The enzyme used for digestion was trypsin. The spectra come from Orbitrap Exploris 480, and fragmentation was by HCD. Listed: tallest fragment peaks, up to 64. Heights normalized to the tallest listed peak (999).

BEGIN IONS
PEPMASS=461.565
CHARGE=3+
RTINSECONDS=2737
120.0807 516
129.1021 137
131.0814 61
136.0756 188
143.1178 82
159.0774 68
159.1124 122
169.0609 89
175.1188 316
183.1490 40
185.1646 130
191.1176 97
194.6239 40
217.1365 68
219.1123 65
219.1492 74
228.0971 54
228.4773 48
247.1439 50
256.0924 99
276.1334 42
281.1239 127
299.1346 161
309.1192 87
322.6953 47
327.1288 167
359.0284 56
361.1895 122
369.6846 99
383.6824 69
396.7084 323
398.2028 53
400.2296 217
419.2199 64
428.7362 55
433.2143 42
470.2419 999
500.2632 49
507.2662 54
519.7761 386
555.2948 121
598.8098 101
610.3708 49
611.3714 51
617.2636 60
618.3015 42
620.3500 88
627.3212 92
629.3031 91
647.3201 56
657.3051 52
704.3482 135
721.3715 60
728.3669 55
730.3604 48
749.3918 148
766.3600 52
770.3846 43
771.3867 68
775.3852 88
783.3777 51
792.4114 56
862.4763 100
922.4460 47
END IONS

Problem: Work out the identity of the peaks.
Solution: immonium F = 120.0807 | a2 = 159.0774 | b2-H2O = 169.0609 | y1 = 175.1188 | FA-CO internal = 191.1176 | y3^2 = 194.6239 | FA internal = 219.1123 | VF-CO internal = 219.1492 | VF internal = 247.1439 | b3-H2O = 256.0924 | FAG internal = 276.1334 | b4-H2O = 327.1288 | y6^2 = 361.1895 | y7^2 = 396.7084 | y8^2 = 470.2419 | y9^2 = 519.7761 | y10^2 = 555.2948 | y11^2 = 598.8098 | y12^2 = 627.3212 | y5-NH3 = 647.3201 | y6-NH3 = 704.3482 | y6 = 721.3715 | y7-NH3 = 775.3852 | y7 = 792.4114 | y8-NH3 = 922.4460

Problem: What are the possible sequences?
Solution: EGSAVFAGFEGRR
Est. probability: 99%
Likely also present: LVTNRGEAHLELNAFR (4+, m/z 460.75): y4 = 507.2662 | y5 = 620.3500 | y6 = 749.3918 | y7 = 862.4763